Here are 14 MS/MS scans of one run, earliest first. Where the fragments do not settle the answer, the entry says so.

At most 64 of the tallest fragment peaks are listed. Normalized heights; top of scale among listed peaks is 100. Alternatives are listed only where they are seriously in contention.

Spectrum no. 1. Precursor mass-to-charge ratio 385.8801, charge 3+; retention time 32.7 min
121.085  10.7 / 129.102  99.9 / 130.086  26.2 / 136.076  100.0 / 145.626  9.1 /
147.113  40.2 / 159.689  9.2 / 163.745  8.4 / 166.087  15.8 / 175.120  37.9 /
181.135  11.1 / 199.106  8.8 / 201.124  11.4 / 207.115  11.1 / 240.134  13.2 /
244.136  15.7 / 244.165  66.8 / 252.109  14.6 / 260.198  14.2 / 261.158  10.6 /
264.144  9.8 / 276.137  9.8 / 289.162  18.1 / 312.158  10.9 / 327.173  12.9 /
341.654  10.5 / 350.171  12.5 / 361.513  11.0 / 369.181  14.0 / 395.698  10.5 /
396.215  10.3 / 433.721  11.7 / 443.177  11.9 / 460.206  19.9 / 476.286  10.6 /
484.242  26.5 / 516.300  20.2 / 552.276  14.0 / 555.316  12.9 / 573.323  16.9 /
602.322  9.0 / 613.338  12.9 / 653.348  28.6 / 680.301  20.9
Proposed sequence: KEEPVEVTPK, probable, 90%
Precursor neutral mass: 1154.618 Da
Annotated peaks:
121.085  10.7 [unassigned] / 129.102  99.9 [y1-H2O] / 130.086  26.2 [y1-NH3] / 136.076  100.0 [unassigned] / 145.626  9.1 [unassigned] /
147.113  40.2 [y1] / 159.689  9.2 [unassigned] / 163.745  8.4 [unassigned] / 166.087  15.8 [unassigned] / 175.120  37.9 [unassigned] /
181.135  11.1 [unassigned] / 199.106  8.8 [unassigned] / 201.124  11.4 [unassigned] / 207.115  11.1 [unassigned] / 240.134  13.2 [b2-H2O] /
244.136  15.7 [unassigned] / 244.165  66.8 [y2] / 252.109  14.6 [unassigned] / 260.198  14.2 [unassigned] / 261.158  10.6 [unassigned] /
264.144  9.8 [unassigned] / 276.137  9.8 [unassigned] / 289.162  18.1 [unassigned] / 312.158  10.9 [unassigned] / 327.173  12.9 [unassigned] /
341.654  10.5 [unassigned] / 350.171  12.5 [unassigned] / 361.513  11.0 [unassigned] / 369.181  14.0 [b3-H2O] / 395.698  10.5 [unassigned] /
396.215  10.3 [unassigned] / 433.721  11.7 [unassigned] / 443.177  11.9 [unassigned] / 460.206  19.9 [unassigned] / 476.286  10.6 [unassigned] /
484.242  26.5 [b4] / 516.300  20.2 [unassigned] / 552.276  14.0 [unassigned] / 555.316  12.9 [y5-H2O] / 573.323  16.9 [y5] /
602.322  9.0 [unassigned] / 613.338  12.9 [unassigned] / 653.348  28.6 [unassigned] / 680.301  20.9 [unassigned]

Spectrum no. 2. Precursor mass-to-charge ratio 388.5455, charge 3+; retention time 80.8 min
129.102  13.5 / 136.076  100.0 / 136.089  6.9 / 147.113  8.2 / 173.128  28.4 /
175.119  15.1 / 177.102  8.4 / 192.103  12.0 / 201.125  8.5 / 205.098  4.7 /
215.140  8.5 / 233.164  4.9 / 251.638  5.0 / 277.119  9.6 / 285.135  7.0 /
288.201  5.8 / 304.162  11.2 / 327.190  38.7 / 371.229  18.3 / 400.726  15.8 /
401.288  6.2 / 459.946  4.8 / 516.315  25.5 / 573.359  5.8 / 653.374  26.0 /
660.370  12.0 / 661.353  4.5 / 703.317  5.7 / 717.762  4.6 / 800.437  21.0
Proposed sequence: YTVFHDLIR, secure, 99%
Precursor neutral mass: 1162.615 Da
Annotated peaks:
129.102  13.5 [unassigned] / 136.076  100.0 [immonium Y] / 136.089  6.9 [unassigned] / 147.113  8.2 [unassigned] / 173.128  28.4 [int(TV-CO)] /
175.119  15.1 [y1] / 177.102  8.4 [unassigned] / 192.103  12.0 [unassigned] / 201.125  8.5 [int(TV)] / 205.098  4.7 [unassigned] /
215.140  8.5 [unassigned] / 233.164  4.9 [unassigned] / 251.638  5.0 [unassigned] / 277.119  9.6 [unassigned] / 285.135  7.0 [int(FH)] /
288.201  5.8 [y2] / 304.162  11.2 [unassigned] / 327.190  38.7 [y5(2+)] / 371.229  18.3 [unassigned] / 400.726  15.8 [y6(2+)] /
401.288  6.2 [y3] / 459.946  4.8 [unassigned] / 516.315  25.5 [y4] / 573.359  5.8 [unassigned] / 653.374  26.0 [y5] /
660.370  12.0 [unassigned] / 661.353  4.5 [unassigned] / 703.317  5.7 [unassigned] / 717.762  4.6 [unassigned] / 800.437  21.0 [y6]

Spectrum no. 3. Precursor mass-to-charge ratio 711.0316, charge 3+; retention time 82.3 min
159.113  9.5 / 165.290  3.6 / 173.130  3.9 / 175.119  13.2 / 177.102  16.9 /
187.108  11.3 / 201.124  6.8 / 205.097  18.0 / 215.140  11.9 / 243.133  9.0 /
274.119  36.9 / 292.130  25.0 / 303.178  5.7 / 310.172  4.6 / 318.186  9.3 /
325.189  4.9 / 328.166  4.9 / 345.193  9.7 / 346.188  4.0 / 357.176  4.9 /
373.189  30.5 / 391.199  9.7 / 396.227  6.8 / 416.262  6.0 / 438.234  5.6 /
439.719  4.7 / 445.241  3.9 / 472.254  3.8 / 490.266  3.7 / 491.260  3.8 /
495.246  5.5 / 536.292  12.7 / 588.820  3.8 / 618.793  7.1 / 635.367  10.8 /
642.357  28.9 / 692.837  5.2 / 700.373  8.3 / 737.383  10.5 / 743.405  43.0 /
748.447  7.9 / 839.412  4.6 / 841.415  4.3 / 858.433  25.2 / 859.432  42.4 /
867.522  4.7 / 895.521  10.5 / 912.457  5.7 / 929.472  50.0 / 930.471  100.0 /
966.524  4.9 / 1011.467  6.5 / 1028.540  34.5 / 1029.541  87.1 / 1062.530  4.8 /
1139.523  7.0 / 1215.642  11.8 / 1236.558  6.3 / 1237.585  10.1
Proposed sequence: RLEHVIFPGAGDEAISEYK, probable, 90%
Precursor neutral mass: 2130.073 Da
Annotated peaks:
159.113  9.5 [unassigned] / 165.290  3.6 [unassigned] / 173.130  3.9 [unassigned] / 175.119  13.2 [unassigned] / 177.102  16.9 [unassigned] /
187.108  11.3 [unassigned] / 201.124  6.8 [unassigned] / 205.097  18.0 [unassigned] / 215.140  11.9 [unassigned] / 243.133  9.0 [unassigned] /
274.119  36.9 [unassigned] / 292.130  25.0 [unassigned] / 303.178  5.7 [unassigned] / 310.172  4.6 [y2] / 318.186  9.3 [b5(2+)] /
325.189  4.9 [unassigned] / 328.166  4.9 [unassigned] / 345.193  9.7 [unassigned] / 346.188  4.0 [unassigned] / 357.176  4.9 [unassigned] /
373.189  30.5 [unassigned] / 391.199  9.7 [unassigned] / 396.227  6.8 [unassigned] / 416.262  6.0 [unassigned] / 438.234  5.6 [unassigned] /
439.719  4.7 [unassigned] / 445.241  3.9 [unassigned] / 472.254  3.8 [unassigned] / 490.266  3.7 [unassigned] / 491.260  3.8 [unassigned] /
495.246  5.5 [unassigned] / 536.292  12.7 [b4] / 588.820  3.8 [unassigned] / 618.793  7.1 [y12(2+)] / 635.367  10.8 [b5] /
642.357  28.9 [unassigned] / 692.837  5.2 [unassigned] / 700.373  8.3 [unassigned] / 737.383  10.5 [unassigned] / 743.405  43.0 [unassigned] /
748.447  7.9 [b6] / 839.412  4.6 [y7] / 841.415  4.3 [unassigned] / 858.433  25.2 [y16-NH3(2+)] / 859.432  42.4 [unassigned] /
867.522  4.7 [a7] / 895.521  10.5 [b7] / 912.457  5.7 [unassigned] / 929.472  50.0 [unassigned] / 930.471  100.0 [unassigned] /
966.524  4.9 [unassigned] / 1011.467  6.5 [y9] / 1028.540  34.5 [unassigned] / 1029.541  87.1 [unassigned] / 1062.530  4.8 [unassigned] /
1139.523  7.0 [y11] / 1215.642  11.8 [unassigned] / 1236.558  6.3 [y12] / 1237.585  10.1 [unassigned]
Likely also present: GFSVVADTPELQR [z=2] - 175.119 is y1, 205.097 is b2, 292.130 is b3, 303.178 is y2, 391.199 is b4, 416.262 is y3, 490.266 is b5, 642.357 is y5, 743.405 is y6, 929.472 is y8, 1028.540 is y9

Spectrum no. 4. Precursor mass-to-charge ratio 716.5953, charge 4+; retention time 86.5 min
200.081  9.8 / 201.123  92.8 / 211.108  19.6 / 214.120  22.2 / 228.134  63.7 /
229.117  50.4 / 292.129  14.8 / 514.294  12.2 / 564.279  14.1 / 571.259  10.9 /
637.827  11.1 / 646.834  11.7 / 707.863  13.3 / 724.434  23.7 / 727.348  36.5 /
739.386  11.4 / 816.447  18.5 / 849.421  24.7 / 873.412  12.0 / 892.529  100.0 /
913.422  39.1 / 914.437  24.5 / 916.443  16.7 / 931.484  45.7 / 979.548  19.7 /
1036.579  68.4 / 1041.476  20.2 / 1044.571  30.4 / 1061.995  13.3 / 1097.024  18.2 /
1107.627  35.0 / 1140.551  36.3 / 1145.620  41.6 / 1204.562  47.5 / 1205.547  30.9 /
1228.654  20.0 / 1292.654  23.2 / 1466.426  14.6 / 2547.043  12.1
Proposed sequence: VEEANKAEENGSEALM(ox)TLDDQANKLK, probable, 90%
Precursor neutral mass: 2862.352 Da
Annotated peaks:
200.081  9.8 [unassigned] / 201.123  92.8 [a2] / 211.108  19.6 [b2-H2O] / 214.120  22.2 [unassigned] / 228.134  63.7 [unassigned] /
229.117  50.4 [b2] / 292.129  14.8 [unassigned] / 514.294  12.2 [unassigned] / 564.279  14.1 [unassigned] / 571.259  10.9 [unassigned] /
637.827  11.1 [y11-H2O(2+)] / 646.834  11.7 [y11(2+)] / 707.863  13.3 [unassigned] / 724.434  23.7 [unassigned] / 727.348  36.5 [unassigned] /
739.386  11.4 [unassigned] / 816.447  18.5 [unassigned] / 849.421  24.7 [unassigned] / 873.412  12.0 [unassigned] / 892.529  100.0 [unassigned] /
913.422  39.1 [unassigned] / 914.437  24.5 [unassigned] / 916.443  16.7 [unassigned] / 931.484  45.7 [y8] / 979.548  19.7 [unassigned] /
1036.579  68.4 [unassigned] / 1041.476  20.2 [unassigned] / 1044.571  30.4 [y9] / 1061.995  13.3 [unassigned] / 1097.024  18.2 [y20(2+)] /
1107.627  35.0 [unassigned] / 1140.551  36.3 [unassigned] / 1145.620  41.6 [y10] / 1204.562  47.5 [unassigned] / 1205.547  30.9 [unassigned] /
1228.654  20.0 [y11-CH4SO] / 1292.654  23.2 [y11] / 1466.426  14.6 [unassigned] / 2547.043  12.1 [unassigned]

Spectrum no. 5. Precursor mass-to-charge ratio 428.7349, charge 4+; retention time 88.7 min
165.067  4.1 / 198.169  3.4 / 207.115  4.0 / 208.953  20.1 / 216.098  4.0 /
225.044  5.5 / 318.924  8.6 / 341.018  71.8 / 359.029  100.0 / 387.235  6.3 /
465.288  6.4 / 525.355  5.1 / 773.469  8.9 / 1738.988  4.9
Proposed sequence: GTSGAVFYGVFTLHKK, uncertain, 60%
Precursor neutral mass: 1710.910 Da
Annotated peaks:
165.067  4.1 [unassigned] / 198.169  3.4 [unassigned] / 207.115  4.0 [unassigned] / 208.953  20.1 [unassigned] / 216.098  4.0 [unassigned] /
225.044  5.5 [unassigned] / 318.924  8.6 [unassigned] / 341.018  71.8 [unassigned] / 359.029  100.0 [unassigned] / 387.235  6.3 [y6(2+)] /
465.288  6.4 [y8(2+)] / 525.355  5.1 [y4] / 773.469  8.9 [y6] / 1738.988  4.9 [unassigned]

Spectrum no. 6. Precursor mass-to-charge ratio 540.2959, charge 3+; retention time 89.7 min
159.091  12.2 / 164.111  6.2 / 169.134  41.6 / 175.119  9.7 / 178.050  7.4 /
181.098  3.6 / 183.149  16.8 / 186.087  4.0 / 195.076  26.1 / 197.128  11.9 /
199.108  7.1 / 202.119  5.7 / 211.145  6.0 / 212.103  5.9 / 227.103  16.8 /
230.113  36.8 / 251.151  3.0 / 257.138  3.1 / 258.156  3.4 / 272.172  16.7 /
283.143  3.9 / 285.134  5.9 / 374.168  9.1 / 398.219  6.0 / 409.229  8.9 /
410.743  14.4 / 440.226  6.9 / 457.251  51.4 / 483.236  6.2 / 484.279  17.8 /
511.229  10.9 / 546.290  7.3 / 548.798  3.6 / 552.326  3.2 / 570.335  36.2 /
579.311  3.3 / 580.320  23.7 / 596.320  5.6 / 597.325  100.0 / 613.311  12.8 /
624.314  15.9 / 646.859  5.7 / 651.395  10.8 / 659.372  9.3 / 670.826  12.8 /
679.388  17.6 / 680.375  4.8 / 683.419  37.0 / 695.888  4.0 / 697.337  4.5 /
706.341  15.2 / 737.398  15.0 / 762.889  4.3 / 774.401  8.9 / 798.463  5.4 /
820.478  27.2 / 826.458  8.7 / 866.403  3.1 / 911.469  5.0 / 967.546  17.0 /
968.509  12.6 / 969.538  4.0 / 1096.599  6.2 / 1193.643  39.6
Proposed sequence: TQPVPEFHLLPGQR, secure, 99%
Precursor neutral mass: 1617.866 Da
Annotated peaks:
159.091  12.2 [unassigned] / 164.111  6.2 [unassigned] / 169.134  41.6 [int(PV-CO)] / 175.119  9.7 [y1] / 178.050  7.4 [unassigned] /
181.098  3.6 [unassigned] / 183.149  16.8 [int(LP-CO)] / 186.087  4.0 [int(GQ)] / 195.076  26.1 [unassigned] / 197.128  11.9 [int(PV)] /
199.108  7.1 [int(PE-CO)] / 202.119  5.7 [a2] / 211.145  6.0 [int(LP)] / 212.103  5.9 [b2-H2O] / 227.103  16.8 [int(PE)] /
230.113  36.8 [b2] / 251.151  3.0 [int(HL)] / 257.138  3.1 [int(FH-CO)] / 258.156  3.4 [unassigned] / 272.172  16.7 [unassigned] /
283.143  3.9 [unassigned] / 285.134  5.9 [int(FH)] / 374.168  9.1 [int(PEF)] / 398.219  6.0 [int(FHL)] / 409.229  8.9 [unassigned] /
410.743  14.4 [y7(2+)] / 440.226  6.9 [y4-NH3] / 457.251  51.4 [y4] / 483.236  6.2 [unassigned] / 484.279  17.8 [y8(2+)] /
511.229  10.9 [int(PEFH)] / 546.290  7.3 [unassigned] / 548.798  3.6 [y9(2+)] / 552.326  3.2 [unassigned] / 570.335  36.2 [y5] /
579.311  3.3 [unassigned] / 580.320  23.7 [unassigned] / 596.320  5.6 [unassigned] / 597.325  100.0 [y10(2+)] / 613.311  12.8 [unassigned] /
624.314  15.9 [int(PEFHL)] / 646.859  5.7 [y11(2+)] / 651.395  10.8 [unassigned] / 659.372  9.3 [unassigned] / 670.826  12.8 [unassigned] /
679.388  17.6 [unassigned] / 680.375  4.8 [unassigned] / 683.419  37.0 [y6] / 695.888  4.0 [unassigned] / 697.337  4.5 [unassigned] /
706.341  15.2 [unassigned] / 737.398  15.0 [int(PEFHLL)] / 762.889  4.3 [unassigned] / 774.401  8.9 [unassigned] / 798.463  5.4 [unassigned] /
820.478  27.2 [y7] / 826.458  8.7 [unassigned] / 866.403  3.1 [unassigned] / 911.469  5.0 [unassigned] / 967.546  17.0 [y8] /
968.509  12.6 [unassigned] / 969.538  4.0 [unassigned] / 1096.599  6.2 [y9] / 1193.643  39.6 [y10]

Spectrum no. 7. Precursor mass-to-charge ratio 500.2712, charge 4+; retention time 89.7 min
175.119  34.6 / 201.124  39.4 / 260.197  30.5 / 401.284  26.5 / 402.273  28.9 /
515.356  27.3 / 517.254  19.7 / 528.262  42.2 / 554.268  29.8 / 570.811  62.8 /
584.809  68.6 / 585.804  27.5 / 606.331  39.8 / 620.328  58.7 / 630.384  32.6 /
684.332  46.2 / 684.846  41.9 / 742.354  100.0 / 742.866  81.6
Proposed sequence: DRVQVERDGLAEDLAALK, probable, 90%
Precursor neutral mass: 1997.056 Da
Annotated peaks:
175.119  34.6 [unassigned] / 201.124  39.4 [unassigned] / 260.197  30.5 [y2] / 401.284  26.5 [unassigned] / 402.273  28.9 [y4] /
515.356  27.3 [y5] / 517.254  19.7 [unassigned] / 528.262  42.2 [b9(2+)] / 554.268  29.8 [unassigned] / 570.811  62.8 [unassigned] /
584.809  68.6 [b10(2+)] / 585.804  27.5 [unassigned] / 606.331  39.8 [unassigned] / 620.328  58.7 [b11(2+)] / 630.384  32.6 [y6] /
684.332  46.2 [unassigned] / 684.846  41.9 [b12(2+)] / 742.354  100.0 [b13(2+)] / 742.866  81.6 [unassigned]

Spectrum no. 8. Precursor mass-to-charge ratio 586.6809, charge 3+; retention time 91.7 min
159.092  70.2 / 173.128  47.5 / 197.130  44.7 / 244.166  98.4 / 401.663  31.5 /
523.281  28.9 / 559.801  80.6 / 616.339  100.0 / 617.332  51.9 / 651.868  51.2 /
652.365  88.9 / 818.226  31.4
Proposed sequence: HEVLSRDPALLAVIPK, probable, 90%
Precursor neutral mass: 1757.021 Da
Annotated peaks:
159.092  70.2 [unassigned] / 173.128  47.5 [unassigned] / 197.130  44.7 [unassigned] / 244.166  98.4 [y2] / 401.663  31.5 [unassigned] /
523.281  28.9 [unassigned] / 559.801  80.6 [b10(2+)] / 616.339  100.0 [b11(2+)] / 617.332  51.9 [unassigned] / 651.868  51.2 [b12(2+)] /
652.365  88.9 [unassigned] / 818.226  31.4 [unassigned]

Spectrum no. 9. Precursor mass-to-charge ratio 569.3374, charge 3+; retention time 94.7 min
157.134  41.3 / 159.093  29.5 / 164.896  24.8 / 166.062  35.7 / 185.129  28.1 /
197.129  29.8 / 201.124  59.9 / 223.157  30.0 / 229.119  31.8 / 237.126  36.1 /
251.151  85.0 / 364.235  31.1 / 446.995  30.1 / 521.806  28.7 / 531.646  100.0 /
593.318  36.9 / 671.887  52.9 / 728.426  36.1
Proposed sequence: LHLVESLLNRIPSSK, uncertain, 60%
Precursor neutral mass: 1704.990 Da
Annotated peaks:
157.134  41.3 [unassigned] / 159.093  29.5 [unassigned] / 164.896  24.8 [unassigned] / 166.062  35.7 [unassigned] / 185.129  28.1 [unassigned] /
197.129  29.8 [unassigned] / 201.124  59.9 [unassigned] / 223.157  30.0 [a2] / 229.119  31.8 [unassigned] / 237.126  36.1 [unassigned] /
251.151  85.0 [b2] / 364.235  31.1 [b3] / 446.995  30.1 [unassigned] / 521.806  28.7 [unassigned] / 531.646  100.0 [y14(3+)] /
593.318  36.9 [unassigned] / 671.887  52.9 [y12(2+)] / 728.426  36.1 [y13(2+)]

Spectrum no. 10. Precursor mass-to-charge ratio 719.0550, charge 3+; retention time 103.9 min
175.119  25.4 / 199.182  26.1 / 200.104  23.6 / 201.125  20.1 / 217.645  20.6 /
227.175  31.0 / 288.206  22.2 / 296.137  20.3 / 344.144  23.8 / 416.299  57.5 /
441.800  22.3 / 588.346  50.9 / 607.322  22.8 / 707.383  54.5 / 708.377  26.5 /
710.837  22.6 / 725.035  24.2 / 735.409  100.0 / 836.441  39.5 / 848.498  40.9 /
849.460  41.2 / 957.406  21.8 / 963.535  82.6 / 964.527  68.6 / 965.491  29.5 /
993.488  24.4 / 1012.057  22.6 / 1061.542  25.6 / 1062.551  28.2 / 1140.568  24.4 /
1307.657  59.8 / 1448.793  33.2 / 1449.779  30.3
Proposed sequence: AGAVGTHLPTSSLDIFGDLRK, probable, 90%
Precursor neutral mass: 2154.143 Da
Annotated peaks:
175.119  25.4 [unassigned] / 199.182  26.1 [unassigned] / 200.104  23.6 [b3] / 201.125  20.1 [int(SL)] / 217.645  20.6 [unassigned] /
227.175  31.0 [unassigned] / 288.206  22.2 [unassigned] / 296.137  20.3 [int(GTH)] / 344.144  23.8 [unassigned] / 416.299  57.5 [y3] /
441.800  22.3 [unassigned] / 588.346  50.9 [y5] / 607.322  22.8 [unassigned] / 707.383  54.5 [b8] / 708.377  26.5 [unassigned] /
710.837  22.6 [unassigned] / 725.035  24.2 [unassigned] / 735.409  100.0 [y6] / 836.441  39.5 [unassigned] / 848.498  40.9 [y7] /
849.460  41.2 [unassigned] / 957.406  21.8 [unassigned] / 963.535  82.6 [y8] / 964.527  68.6 [unassigned] / 965.491  29.5 [unassigned] /
993.488  24.4 [unassigned] / 1012.057  22.6 [unassigned] / 1061.542  25.6 [b12-H2O] / 1062.551  28.2 [b12-H2O M+1] / 1140.568  24.4 [unassigned] /
1307.657  59.8 [b14] / 1448.793  33.2 [unassigned] / 1449.779  30.3 [unassigned]

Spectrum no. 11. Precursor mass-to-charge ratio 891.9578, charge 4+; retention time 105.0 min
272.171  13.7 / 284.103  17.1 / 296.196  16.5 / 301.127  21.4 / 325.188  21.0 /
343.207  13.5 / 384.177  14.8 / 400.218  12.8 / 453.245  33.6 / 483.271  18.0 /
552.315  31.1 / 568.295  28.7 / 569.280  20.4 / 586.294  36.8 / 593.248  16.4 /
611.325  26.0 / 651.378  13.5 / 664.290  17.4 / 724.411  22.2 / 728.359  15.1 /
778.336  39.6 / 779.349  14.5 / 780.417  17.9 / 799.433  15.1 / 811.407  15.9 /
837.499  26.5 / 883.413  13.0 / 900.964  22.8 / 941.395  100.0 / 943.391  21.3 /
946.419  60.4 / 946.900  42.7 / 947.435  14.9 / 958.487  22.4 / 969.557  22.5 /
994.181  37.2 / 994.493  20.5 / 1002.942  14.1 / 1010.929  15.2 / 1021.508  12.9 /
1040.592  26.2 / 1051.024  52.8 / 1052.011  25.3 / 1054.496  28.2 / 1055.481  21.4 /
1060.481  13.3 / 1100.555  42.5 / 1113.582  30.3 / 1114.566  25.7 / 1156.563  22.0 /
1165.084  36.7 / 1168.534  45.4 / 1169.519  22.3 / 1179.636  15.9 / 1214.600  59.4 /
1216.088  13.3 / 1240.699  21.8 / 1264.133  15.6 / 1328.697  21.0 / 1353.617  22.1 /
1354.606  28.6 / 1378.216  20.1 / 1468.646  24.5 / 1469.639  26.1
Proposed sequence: WNTALPQVQVVEVGQDGGTYDKDNLLIQHAGAK, probable, 90%
Precursor neutral mass: 3563.802 Da
Annotated peaks:
272.171  13.7 [unassigned] / 284.103  17.1 [b2-NH3] / 296.196  16.5 [unassigned] / 301.127  21.4 [b2] / 325.188  21.0 [int(PQV)] /
343.207  13.5 [unassigned] / 384.177  14.8 [unassigned] / 400.218  12.8 [int(NTAL)] / 453.245  33.6 [int(PQVQ)] / 483.271  18.0 [y5] /
552.315  31.1 [int(PQVQV)] / 568.295  28.7 [b5-H2O] / 569.280  20.4 [b5-NH3] / 586.294  36.8 [b5] / 593.248  16.4 [unassigned] /
611.325  26.0 [y6] / 651.378  13.5 [int(PQVQVV)] / 664.290  17.4 [unassigned] / 724.411  22.2 [y7] / 728.359  15.1 [unassigned] /
778.336  39.6 [unassigned] / 779.349  14.5 [unassigned] / 780.417  17.9 [unassigned] / 799.433  15.1 [unassigned] / 811.407  15.9 [b7] /
837.499  26.5 [y8] / 883.413  13.0 [unassigned] / 900.964  22.8 [y17(2+)] / 941.395  100.0 [unassigned] / 943.391  21.3 [unassigned] /
946.419  60.4 [unassigned] / 946.900  42.7 [unassigned] / 947.435  14.9 [unassigned] / 958.487  22.4 [y18(2+)] / 969.557  22.5 [unassigned] /
994.181  37.2 [unassigned] / 994.493  20.5 [unassigned] / 1002.942  14.1 [unassigned] / 1010.929  15.2 [unassigned] / 1021.508  12.9 [b9-NH3] /
1040.592  26.2 [unassigned] / 1051.024  52.8 [y20(2+)] / 1052.011  25.3 [unassigned] / 1054.496  28.2 [unassigned] / 1055.481  21.4 [unassigned] /
1060.481  13.3 [unassigned] / 1100.555  42.5 [y21(2+)] / 1113.582  30.3 [unassigned] / 1114.566  25.7 [unassigned] / 1156.563  22.0 [y22-NH3(2+)] /
1165.084  36.7 [y22(2+)] / 1168.534  45.4 [unassigned] / 1169.519  22.3 [unassigned] / 1179.636  15.9 [y11] / 1214.600  59.4 [y23(2+)] /
1216.088  13.3 [unassigned] / 1240.699  21.8 [unassigned] / 1264.133  15.6 [y24(2+)] / 1328.697  21.0 [unassigned] / 1353.617  22.1 [unassigned] /
1354.606  28.6 [unassigned] / 1378.216  20.1 [unassigned] / 1468.646  24.5 [unassigned] / 1469.639  26.1 [unassigned]

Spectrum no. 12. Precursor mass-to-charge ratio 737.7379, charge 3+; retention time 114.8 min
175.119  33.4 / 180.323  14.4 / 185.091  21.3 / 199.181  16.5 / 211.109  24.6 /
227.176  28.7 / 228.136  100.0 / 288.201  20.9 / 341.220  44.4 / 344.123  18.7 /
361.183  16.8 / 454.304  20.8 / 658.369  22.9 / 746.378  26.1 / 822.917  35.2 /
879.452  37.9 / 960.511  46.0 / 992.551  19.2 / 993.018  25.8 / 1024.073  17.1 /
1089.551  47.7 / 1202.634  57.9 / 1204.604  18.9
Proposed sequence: VQLLLNGGDVLETLQEKGER, secure, 99%
Precursor neutral mass: 2210.192 Da
Annotated peaks:
175.119  33.4 [y1] / 180.323  14.4 [unassigned] / 185.091  21.3 [unassigned] / 199.181  16.5 [int(LL-CO)] / 211.109  24.6 [b2-NH3] /
227.176  28.7 [int(LL)] / 228.136  100.0 [b2] / 288.201  20.9 [unassigned] / 341.220  44.4 [b3] / 344.123  18.7 [unassigned] /
361.183  16.8 [y3] / 454.304  20.8 [b4] / 658.369  22.9 [unassigned] / 746.378  26.1 [y6] / 822.917  35.2 [y15(2+)] /
879.452  37.9 [y16(2+)] / 960.511  46.0 [y8] / 992.551  19.2 [y18(2+)] / 993.018  25.8 [unassigned] / 1024.073  17.1 [unassigned] /
1089.551  47.7 [y9] / 1202.634  57.9 [y10] / 1204.604  18.9 [unassigned]

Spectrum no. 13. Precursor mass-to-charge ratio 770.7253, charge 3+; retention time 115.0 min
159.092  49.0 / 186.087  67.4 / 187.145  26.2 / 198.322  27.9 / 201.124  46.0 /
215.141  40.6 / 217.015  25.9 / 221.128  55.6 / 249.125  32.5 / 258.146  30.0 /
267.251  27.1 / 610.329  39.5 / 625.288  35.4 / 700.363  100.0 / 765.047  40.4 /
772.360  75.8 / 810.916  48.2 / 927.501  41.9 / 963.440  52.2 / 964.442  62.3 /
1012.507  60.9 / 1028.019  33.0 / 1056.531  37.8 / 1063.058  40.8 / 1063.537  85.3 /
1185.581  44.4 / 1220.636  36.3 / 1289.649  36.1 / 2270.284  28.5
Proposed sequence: NAALERVEELEENISHLSEK, probable, 90%
Precursor neutral mass: 2309.154 Da
Annotated peaks:
159.092  49.0 [unassigned] / 186.087  67.4 [b2] / 187.145  26.2 [unassigned] / 198.322  27.9 [unassigned] / 201.124  46.0 [unassigned] /
215.141  40.6 [unassigned] / 217.015  25.9 [unassigned] / 221.128  55.6 [unassigned] / 249.125  32.5 [unassigned] / 258.146  30.0 [y2-H2O] /
267.251  27.1 [unassigned] / 610.329  39.5 [unassigned] / 625.288  35.4 [unassigned] / 700.363  100.0 [y6] / 765.047  40.4 [p-NH3(3+)] /
772.360  75.8 [unassigned] / 810.916  48.2 [unassigned] / 927.501  41.9 [y8] / 963.440  52.2 [unassigned] / 964.442  62.3 [unassigned] /
1012.507  60.9 [b9] / 1028.019  33.0 [unassigned] / 1056.531  37.8 [y9] / 1063.058  40.8 [unassigned] / 1063.537  85.3 [unassigned] /
1185.581  44.4 [y10] / 1220.636  36.3 [unassigned] / 1289.649  36.1 [unassigned] / 2270.284  28.5 [unassigned]

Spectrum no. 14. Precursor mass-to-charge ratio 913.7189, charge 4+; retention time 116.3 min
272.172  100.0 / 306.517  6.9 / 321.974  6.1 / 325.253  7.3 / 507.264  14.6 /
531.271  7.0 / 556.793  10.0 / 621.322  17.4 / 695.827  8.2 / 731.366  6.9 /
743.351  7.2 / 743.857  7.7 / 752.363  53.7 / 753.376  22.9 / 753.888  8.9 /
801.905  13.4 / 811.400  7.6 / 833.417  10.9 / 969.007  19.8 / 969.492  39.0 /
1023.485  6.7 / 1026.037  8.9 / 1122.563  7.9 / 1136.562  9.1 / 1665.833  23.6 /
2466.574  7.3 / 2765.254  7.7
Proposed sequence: LSAPHLHQEVEFDVLPAFDVLGHVNTSSKPDPR, uncertain, 60%
Precursor neutral mass: 3650.846 Da
Annotated peaks:
272.172  100.0 [y2] / 306.517  6.9 [unassigned] / 321.974  6.1 [unassigned] / 325.253  7.3 [unassigned] / 507.264  14.6 [b9(2+)] /
531.271  7.0 [unassigned] / 556.793  10.0 [b10(2+)] / 621.322  17.4 [b11(2+)] / 695.827  8.2 [unassigned] / 731.366  6.9 [unassigned] /
743.351  7.2 [b13-H2O(2+)] / 743.857  7.7 [b13-NH3(2+)] / 752.363  53.7 [b13(2+)] / 753.376  22.9 [unassigned] / 753.888  8.9 [unassigned] /
801.905  13.4 [b14(2+)] / 811.400  7.6 [unassigned] / 833.417  10.9 [unassigned] / 969.007  19.8 [y18(2+)] / 969.492  39.0 [unassigned] /
1023.485  6.7 [unassigned] / 1026.037  8.9 [unassigned] / 1122.563  7.9 [unassigned] / 1136.562  9.1 [unassigned] / 1665.833  23.6 [unassigned] /
2466.574  7.3 [unassigned] / 2765.254  7.7 [unassigned]

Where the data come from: Sample from Mus musculus. Peptides were produced with trypsin as the protease. The mass spectrometer used was Orbitrap Exploris 480, with HCD as the fragmentation method.